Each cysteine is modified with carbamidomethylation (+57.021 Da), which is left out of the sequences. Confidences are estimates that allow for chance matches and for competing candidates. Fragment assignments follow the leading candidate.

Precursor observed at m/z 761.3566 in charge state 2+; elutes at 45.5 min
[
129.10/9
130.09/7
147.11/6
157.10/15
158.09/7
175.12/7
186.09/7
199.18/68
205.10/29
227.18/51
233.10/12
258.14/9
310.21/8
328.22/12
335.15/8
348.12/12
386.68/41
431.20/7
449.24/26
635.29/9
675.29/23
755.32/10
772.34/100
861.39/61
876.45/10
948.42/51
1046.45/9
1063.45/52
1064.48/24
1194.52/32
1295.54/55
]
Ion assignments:
| m/z | ion |
|---|---|
| 147.11 | y1 |
| 449.24 | y5 |
| 635.29 | y7 |
| 861.39 | y9 |
| 431.20 | y9^2+ |
| 948.42 | y10 |
| 1063.45 | y11 |
| 1295.54 | y13 |
| 227.18 | b2 |
| 328.22 | b3 |
| 129.10 | y1-H2O |
| 130.09 | y1-NH3 |
| 1046.45 | y11-NH3 |
| 310.21 | b3-H2O |
| 199.18 | a2 |
| 205.10 | internal-TM-CO |
| 233.10 | internal-TM |
| 348.12 | internal-TMD |
Proposed peptide: LITMDSPEADGSSAK
Assignment confidence: 99%
Formula: C62H104N16O26S
Mass error: -2.8 ppm
Share of listed intensity explained: 62%
Bonds covered: 8 of 14
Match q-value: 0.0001
Organism: Solanum lycopersicum
Observed mass: 1520.699 Da
Order not shown by the fragments: P7-E8, A9-D10, G11-A14

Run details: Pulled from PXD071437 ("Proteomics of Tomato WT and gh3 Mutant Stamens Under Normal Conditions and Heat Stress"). The sample is from Solanum lycopersicum. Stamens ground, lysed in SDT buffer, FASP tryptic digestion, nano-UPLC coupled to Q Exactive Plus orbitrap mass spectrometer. Sample conditions: strain: Micro-Tom; material: stamens from 10 mm floral buds. The digestion used trypsin.